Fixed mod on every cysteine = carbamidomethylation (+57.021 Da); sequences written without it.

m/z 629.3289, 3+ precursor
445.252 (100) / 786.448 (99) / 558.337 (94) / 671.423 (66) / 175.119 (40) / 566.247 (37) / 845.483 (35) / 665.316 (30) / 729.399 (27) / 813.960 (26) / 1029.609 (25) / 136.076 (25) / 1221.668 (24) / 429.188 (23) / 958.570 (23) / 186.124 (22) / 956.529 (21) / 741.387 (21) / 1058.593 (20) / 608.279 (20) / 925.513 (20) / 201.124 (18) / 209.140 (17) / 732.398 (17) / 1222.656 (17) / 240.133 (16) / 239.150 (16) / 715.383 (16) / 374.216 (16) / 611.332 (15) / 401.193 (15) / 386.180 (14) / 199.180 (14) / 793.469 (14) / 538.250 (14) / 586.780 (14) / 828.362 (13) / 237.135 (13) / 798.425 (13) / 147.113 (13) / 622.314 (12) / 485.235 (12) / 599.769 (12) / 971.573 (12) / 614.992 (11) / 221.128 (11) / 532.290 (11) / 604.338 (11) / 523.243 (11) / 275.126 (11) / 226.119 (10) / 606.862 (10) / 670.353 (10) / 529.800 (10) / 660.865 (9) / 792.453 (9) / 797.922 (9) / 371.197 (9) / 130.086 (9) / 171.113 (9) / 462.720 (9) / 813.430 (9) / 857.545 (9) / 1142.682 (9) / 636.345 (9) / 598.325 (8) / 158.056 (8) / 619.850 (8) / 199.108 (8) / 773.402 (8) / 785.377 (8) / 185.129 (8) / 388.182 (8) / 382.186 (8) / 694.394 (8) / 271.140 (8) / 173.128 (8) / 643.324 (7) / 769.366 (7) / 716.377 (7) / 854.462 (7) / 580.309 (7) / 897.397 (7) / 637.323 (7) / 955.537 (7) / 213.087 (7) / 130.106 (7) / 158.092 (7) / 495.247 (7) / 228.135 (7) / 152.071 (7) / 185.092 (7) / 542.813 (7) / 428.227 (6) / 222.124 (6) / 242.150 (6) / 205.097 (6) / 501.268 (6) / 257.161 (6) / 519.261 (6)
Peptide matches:
#1 [+43.0058]-TFHHVYSGKDLIAQAR | 0.90
Elemental formula: C84H128N26O24 | Mass error: +2.9 ppm | Share of listed intensity explained: 54% | Protein match: Nucleolar RNA helicase 2 (Ddx21, Q9JIK5) | Position in protein: 288-303 | Observed mass: 1884.965 Da | Stretches of unproven order: T1-F2, G8-K9, Q14-A15
Identified fragments:
445.252 → y(4)
786.448 → y(7)
558.337 → y(5)
671.423 → y(6)
175.119 → y(1)
566.247 → b(4)
665.316 → b(5)
729.399 → y(13)++
136.076 → imm. Y
1221.668 → y(11)
429.188 → b(3)
186.124 → int. GK
1058.593 → y(10)
608.279 → b(10)++
209.140 → int. HV-CO
374.216 → y(3)
611.332 → y(11)++
401.193 → a(3)
538.250 → a(4)
237.135 → int. HV
798.425 → y(14)++ iso1
599.769 → b(10)-NH3++
971.573 → y(9)
532.290 → y(14)+++
275.126 → int. HH
529.800 → y(10)++
660.865 → y(12)++
797.922 → y(14)++
185.129 → int. IA
388.182 → int. SGKD
271.140 → int. AQA
897.397 → b(7)-H2O
637.323 → a(5)
158.092 → y(1)-NH3
428.227 → y(4)-NH3

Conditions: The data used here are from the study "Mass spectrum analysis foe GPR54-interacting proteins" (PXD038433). Organism(s): Mus musculus. Sample details: strain: RAW264.7; material: macrophage cell line whole-cell lysate; time: 20 minutes; extract: anti-Gpr54 immunoprecipitation, on-bead tryptic digest. The protein sample was treated with trypsin for digestion. Spectra were recorded on Q Exactive using HCD fragmentation.